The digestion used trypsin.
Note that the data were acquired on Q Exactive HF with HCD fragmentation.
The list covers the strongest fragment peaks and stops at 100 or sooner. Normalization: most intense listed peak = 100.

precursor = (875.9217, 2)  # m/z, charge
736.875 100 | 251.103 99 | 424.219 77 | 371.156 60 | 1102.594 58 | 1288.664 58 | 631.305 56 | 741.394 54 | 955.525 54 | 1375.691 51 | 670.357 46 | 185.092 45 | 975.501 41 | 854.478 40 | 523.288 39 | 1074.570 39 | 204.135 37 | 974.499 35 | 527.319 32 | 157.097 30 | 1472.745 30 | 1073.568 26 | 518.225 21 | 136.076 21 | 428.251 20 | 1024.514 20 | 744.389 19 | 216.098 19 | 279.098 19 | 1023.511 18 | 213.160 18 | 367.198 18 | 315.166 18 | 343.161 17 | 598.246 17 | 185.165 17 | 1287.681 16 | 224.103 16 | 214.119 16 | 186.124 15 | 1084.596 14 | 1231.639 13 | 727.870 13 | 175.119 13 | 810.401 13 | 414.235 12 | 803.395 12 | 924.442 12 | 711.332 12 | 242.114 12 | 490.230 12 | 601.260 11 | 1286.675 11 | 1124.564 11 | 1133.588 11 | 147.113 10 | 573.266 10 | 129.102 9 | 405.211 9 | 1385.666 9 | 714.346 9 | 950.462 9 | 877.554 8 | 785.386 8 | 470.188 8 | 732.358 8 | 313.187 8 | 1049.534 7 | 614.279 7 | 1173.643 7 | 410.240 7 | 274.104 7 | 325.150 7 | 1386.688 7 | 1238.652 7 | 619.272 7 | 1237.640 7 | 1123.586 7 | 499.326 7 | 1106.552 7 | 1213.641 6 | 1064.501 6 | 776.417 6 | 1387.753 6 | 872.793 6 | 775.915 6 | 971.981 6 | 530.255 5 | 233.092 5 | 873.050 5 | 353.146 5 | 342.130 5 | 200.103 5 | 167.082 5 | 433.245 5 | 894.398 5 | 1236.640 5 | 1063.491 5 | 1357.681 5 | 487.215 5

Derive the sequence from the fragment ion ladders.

Converting the precursor at m/z 875.9217 (2+) to neutral mass gives 1749.829 Da.

y-ion series, C-terminus onward, starting at 19.018 (water plus a proton):
y1 147.113: +128.095 = K
y2 204.135: +57.022 = G
y3 367.198: +163.063 = Y
y4 424.219: +57.021 = G
y5 523.288: +99.069 = V
y6 670.357: +147.069 = F
y7 741.394: +71.037 = A
y8 854.478: +113.084 = L/I
y9 955.525: +101.047 = T
y10 1102.594: +147.069 = F
y11 1231.639: +129.045 = E
y12 1288.664: +57.025 = G
y13 1375.691: +87.027 = S
y14 1472.745: +97.054 = P
Remainder from the last y ion to MH+: 278.09 = possibly D + Y, or F + M, or M + M(+15.99)

Partial sequence: {278.09}PSGEFTLAFVGYGK. Mass does not tell L from I, so L stands for either.

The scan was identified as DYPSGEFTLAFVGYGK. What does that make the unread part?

- DY: calculated 278.090, observed 278.09
The peptide's calculated mass is 1749.825 Da.

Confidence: 99%
Fragment assignments: 129.102 (y(1)-H2O); 136.076 (Y immonium); 147.113 (y(1)); 157.097 (internal VG); 167.082 (internal PS-H2O); 185.092 (internal PS); 186.124 (y(2)-H2O); 204.135 (y(2)); 224.103 (internal PSG-H2O); 242.114 (internal PSG); 251.103 (a(2)); 274.104 (internal SGE); 279.098 (b(2)); 367.198 (y(3)); 371.156 (internal PSGE); 424.219 (y(4)); 433.245 (internal FTLA); 518.225 (internal PSGEF); 523.288 (y(5)); 619.272 (internal PSGEFT); 670.357 (y(6)); 727.870 (y(14)-H2O++); 736.875 (y(14)++); 741.394 (y(7)); 854.478 (y(8)); 955.525 (y(9)); 1102.594 (y(10)); 1231.639 (y(11)); 1288.664 (y(12)); 1357.681 (y(13)-H2O); 1375.691 (y(13)); 1472.745 (y(14))